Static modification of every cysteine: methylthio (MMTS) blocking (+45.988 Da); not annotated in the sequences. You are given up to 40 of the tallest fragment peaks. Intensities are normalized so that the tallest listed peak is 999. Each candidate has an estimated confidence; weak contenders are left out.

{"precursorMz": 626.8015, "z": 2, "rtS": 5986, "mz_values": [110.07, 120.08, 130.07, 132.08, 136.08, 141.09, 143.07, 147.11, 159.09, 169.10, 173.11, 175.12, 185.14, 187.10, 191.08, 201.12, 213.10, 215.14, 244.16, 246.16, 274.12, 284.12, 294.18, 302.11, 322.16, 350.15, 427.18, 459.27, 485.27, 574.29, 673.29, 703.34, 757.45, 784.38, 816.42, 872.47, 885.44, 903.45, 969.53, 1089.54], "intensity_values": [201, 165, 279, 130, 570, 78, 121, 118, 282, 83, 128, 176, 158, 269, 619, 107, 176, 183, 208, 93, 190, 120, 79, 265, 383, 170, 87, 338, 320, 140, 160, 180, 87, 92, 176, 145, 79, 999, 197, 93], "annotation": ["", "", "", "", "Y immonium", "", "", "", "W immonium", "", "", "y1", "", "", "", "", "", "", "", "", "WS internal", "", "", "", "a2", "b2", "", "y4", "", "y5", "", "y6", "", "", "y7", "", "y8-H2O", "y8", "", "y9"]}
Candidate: YWSLEDGLNR (near certain, 99%)
Modifications: none
Explained intensity: 45%
Source protein: Tudor-interacting repair regulator protein (NUDT16L1, Q9IAY5)
Location: 93-102
Neutral mass: 1251.588 Da
Order not shown by the fragments: G7-N9

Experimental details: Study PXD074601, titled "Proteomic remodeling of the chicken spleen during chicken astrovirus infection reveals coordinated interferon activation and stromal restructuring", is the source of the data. The sample under study is from Gallus gallus. Recorded for this sample: strain: specific-pathogen-free White Leghorn; material: spleen; time: 4 days post-infection. The proteins had been digested by trypsin. Data were collected on Q Exactive.